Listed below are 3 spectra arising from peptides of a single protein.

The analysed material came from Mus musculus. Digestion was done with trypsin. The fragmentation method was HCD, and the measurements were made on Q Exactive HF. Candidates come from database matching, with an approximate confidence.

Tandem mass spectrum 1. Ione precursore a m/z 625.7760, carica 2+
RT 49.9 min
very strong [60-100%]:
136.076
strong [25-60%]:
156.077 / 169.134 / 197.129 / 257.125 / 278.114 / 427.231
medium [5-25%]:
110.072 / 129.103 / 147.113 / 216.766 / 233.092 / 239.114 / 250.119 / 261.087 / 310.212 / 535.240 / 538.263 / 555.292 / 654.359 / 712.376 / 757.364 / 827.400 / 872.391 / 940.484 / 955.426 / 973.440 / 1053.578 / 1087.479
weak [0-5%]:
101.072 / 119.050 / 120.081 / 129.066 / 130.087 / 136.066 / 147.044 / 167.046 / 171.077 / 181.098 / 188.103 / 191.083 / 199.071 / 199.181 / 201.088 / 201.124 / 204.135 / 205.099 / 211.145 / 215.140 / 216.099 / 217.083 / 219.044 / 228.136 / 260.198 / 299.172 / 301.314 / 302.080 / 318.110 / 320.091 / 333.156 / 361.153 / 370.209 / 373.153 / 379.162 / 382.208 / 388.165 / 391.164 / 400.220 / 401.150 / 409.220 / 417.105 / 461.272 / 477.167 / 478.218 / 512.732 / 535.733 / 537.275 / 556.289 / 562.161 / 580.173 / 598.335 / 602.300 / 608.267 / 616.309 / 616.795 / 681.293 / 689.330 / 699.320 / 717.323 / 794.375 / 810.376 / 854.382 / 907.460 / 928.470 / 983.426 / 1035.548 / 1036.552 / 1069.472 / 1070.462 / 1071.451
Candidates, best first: {"YNTDCVQGLTH": "high"}
Ion assignments: 136.076 imm Y | 156.077 y_1+ | 278.114 b_2+ | 197.129 internal-LT-H2O | 257.125 y_2+ | 427.231 y_4+ | 973.440 y_9+ | 261.087 b_2-NH3+ | 538.263 y_5-NH3+ | 757.364 y_7+ | 872.391 y_8+ | 110.072 imm H | 654.359 y_6+ | 555.292 y_5+ | 250.119 a_2+ | 535.240 y_10-H2O++ | 239.114 y_2-H2O+ | 1087.479 y_10+ | 955.426 y_9-H2O+ | 537.275 y_5-H2O+ | 216.099 internal-NT | 320.091 internal-TDC | 379.162 b_3+ | 535.733 y_10-NH3++ | 370.209 y_3+ | 1070.462 y_10-NH3+ | 318.110 internal-DCV | 400.220 internal-QGLT | 361.153 b_3-H2O+ | 217.083 internal-TD | 478.218 y_9-H2O++ | 409.220 y_4-H2O+ | 215.140 internal-LT | 580.173 b_5-NH3+ | 854.382 y_8-H2O+ | 101.072 imm Q | 188.103 internal-NT-CO | 228.136 internal-VQ | 199.071 internal-TD-H2O | 477.167 b_4-NH3+ | 1069.472 y_10-H2O+ | 299.172 internal-QGL | 388.165 internal-CVQG | 302.080 internal-TDC-H2O | 219.044 internal-DC

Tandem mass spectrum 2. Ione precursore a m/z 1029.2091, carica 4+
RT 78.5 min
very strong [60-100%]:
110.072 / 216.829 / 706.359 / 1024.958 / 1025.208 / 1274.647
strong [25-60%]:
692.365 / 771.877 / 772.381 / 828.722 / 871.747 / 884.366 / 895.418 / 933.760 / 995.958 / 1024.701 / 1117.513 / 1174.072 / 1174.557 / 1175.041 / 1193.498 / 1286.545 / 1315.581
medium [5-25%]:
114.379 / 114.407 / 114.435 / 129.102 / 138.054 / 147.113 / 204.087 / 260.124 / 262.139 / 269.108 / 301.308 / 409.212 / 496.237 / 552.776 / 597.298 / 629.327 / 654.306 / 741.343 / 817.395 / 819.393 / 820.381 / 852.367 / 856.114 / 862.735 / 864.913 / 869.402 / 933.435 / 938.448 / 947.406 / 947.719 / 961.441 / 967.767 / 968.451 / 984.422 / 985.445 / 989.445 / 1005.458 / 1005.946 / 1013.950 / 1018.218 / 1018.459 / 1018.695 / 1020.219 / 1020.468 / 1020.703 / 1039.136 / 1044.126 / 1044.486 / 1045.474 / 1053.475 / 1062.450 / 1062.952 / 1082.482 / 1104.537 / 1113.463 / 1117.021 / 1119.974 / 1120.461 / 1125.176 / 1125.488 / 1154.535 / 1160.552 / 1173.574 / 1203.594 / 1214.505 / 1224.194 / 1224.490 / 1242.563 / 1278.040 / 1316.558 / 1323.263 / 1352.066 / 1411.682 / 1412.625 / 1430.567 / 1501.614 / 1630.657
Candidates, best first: {"TGTLTQNRMTVAHMWFDN(+0.98)QIHEADTTEDQSGTSFDK": "high"}
Ion assignments: 110.072 imm H | 706.359 b_13++ | 1025.208 prec-NH3++++ iso1 | 1274.647 b_12+ | 1024.958 prec-NH3++++ | 772.381 b_14++ iso1 | 771.877 b_14++ | 1286.545 y_22++ | 933.760 b_24+++ | 1117.513 b_19++ | 1024.701 prec-H2O++++ | 871.747 b_22+++ | 1174.072 b_20++ | 828.722 b_21+++ | 1193.498 y_21++ | 884.366 y_16++ | 995.958 b_17++ | 1315.581 y_12+ | 895.418 b_23+++ | 1630.657 y_15+ | 1062.952 y_19++ iso1 | 147.113 y_1+ | 1352.066 y_23++ | 1501.614 y_14+ | 1203.594 b_11+ | 262.139 y_2+ | 1214.505 y_11+ | 947.406 y_24+++ | 741.343 y_7+ | 984.422 y_9+ | 869.402 y_8+ | 1430.567 y_13+ | 1053.475 b_18++ | 1119.974 y_20++ | 1062.450 y_19++ | 1082.482 b_28+++ | 864.913 b_15++ | 654.306 y_6+ | 496.237 y_4+ | 938.448 b_16++ | 1278.040 y_22-NH3++ | 1044.126 b_27+++ | 129.102 y_1-H2O+ | 1044.486 b_18-H2O++ | 1125.176 b_29+++ | 1323.263 b_35+++ | 1113.463 y_10+ | 1242.563 b_21++ | 597.298 y_5+ | 260.124 b_3+ | 409.212 y_3+ | 269.108 internal-HM | 852.367 y_8-NH3+ | 1104.537 b_10+ | 629.327 b_12-NH3++ | 552.776 b_10++

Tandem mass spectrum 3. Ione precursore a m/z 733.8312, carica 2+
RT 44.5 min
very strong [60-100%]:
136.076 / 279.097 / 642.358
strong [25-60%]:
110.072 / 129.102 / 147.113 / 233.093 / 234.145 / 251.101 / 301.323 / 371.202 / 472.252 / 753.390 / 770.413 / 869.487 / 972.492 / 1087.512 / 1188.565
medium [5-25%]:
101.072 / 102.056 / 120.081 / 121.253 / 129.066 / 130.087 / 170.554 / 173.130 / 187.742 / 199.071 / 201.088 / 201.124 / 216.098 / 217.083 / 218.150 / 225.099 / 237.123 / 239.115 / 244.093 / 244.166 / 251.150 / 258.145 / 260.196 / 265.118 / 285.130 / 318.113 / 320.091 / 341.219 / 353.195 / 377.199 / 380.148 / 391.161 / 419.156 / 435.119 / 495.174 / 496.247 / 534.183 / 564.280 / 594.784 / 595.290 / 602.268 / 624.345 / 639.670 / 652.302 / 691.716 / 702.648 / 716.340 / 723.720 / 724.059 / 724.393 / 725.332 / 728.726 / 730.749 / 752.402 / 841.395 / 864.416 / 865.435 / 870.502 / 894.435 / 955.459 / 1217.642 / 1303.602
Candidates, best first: {"YN(+0.98)TDCVQGLTHSK": "high"}
Ion assignments: 136.076 imm Y | 642.358 y_6+ | 279.097 b_2+ | 753.390 y_7-NH3+ | 972.492 y_9+ | 472.252 y_4+ | 110.072 imm H | 770.413 y_7+ | 371.202 y_3+ | 1188.565 y_11+ | 147.113 y_1+ | 869.487 y_8+ | 129.102 y_1-H2O+ | 251.101 a_2+ | 1087.512 y_10+ | 234.145 y_2+ | 217.083 internal-N(+0.98)T | 320.091 internal-TDC | 130.087 y_1-NH3+ | 595.290 y_11++ iso1 | 1303.602 y_12+ | 594.784 y_11++ | 652.302 y_12++ | 239.115 internal-TH | 380.148 b_3+ | 624.345 y_6-H2O+ | 752.402 y_7-H2O+ | 435.119 internal-N(+0.98)TDC | 225.099 internal-HS | 318.113 internal-DCV | 725.332 prec-NH3++ | 495.174 b_4+ | 955.459 y_9-NH3+ | 377.199 y_7-NH3++ | 353.195 y_3-H2O+ | 101.072 imm Q | 199.071 internal-N(+0.98)T-H2O

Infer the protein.
Sodium/potassium-transporting ATPase subunit alpha-3 (Atp1a3, Q6PIC6).

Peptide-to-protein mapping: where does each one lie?
YNTDCVQGLTH (45-55), YNTDCVQGLTHSK (45-57), TGTLTQNRMTVAHMWFDNQIHEADTTEDQSGTSFDK (368-403).

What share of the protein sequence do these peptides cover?
49 of 1013 residues, which is 5%.